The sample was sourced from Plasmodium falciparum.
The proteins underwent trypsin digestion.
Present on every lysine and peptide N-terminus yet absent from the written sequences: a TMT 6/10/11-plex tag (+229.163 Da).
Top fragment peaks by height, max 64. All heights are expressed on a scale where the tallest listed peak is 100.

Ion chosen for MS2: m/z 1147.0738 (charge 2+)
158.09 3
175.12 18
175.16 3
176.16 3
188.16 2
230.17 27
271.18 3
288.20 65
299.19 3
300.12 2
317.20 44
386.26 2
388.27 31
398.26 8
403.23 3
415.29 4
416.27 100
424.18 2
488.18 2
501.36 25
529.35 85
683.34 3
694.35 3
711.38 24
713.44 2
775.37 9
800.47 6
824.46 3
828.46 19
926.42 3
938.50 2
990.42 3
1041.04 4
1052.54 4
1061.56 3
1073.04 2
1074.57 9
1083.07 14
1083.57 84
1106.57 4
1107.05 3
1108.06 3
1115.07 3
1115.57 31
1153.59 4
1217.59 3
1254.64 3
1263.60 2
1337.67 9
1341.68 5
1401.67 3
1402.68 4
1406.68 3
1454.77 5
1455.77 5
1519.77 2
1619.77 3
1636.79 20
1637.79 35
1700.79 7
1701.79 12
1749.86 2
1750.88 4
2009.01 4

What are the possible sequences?
SVIPSDM[Oxidation]TTNNIPM[Oxidation]QDIR
Assignment confidence: high, 99%

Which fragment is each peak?
mz,ion
175.12,y_1
288.20,y_2
403.23,y_3
775.37,y_6
1217.59,y_10
317.20,b_1
416.27,b_2
529.35,b_3
713.44,b_5
828.46,b_6
158.09,y_1-NH3
271.18,y_2-NH3
711.38,y_6-CH4SO
824.46,y_7-CH4SO
938.50,y_8-CH4SO
1052.54,y_9-CH4SO
1153.59,y_10-CH4SO
1254.64,y_11-CH4SO
1401.67,y_12-CH4SO
1700.79,y_15-CH4SO
398.26,b_2-H2O
1341.68,b_11-CH4SO
1454.77,b_12-CH4SO
388.27,a_2
501.36,a_3
800.47,a_6
1115.07,p-CH4SO++
300.12,internal-PSD
488.18,internal-PM[Oxidation]QD
230.17,cleaved tag
1402.68,y_12-CH4SO isotope
1455.77,b_12-CH4SO isotope
1701.79,y_15-CH4SO isotope

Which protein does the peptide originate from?
Protein CINCH (PF3D7_0407800, Q9U0K8), residues 433 to 450.

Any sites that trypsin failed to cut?
There are none.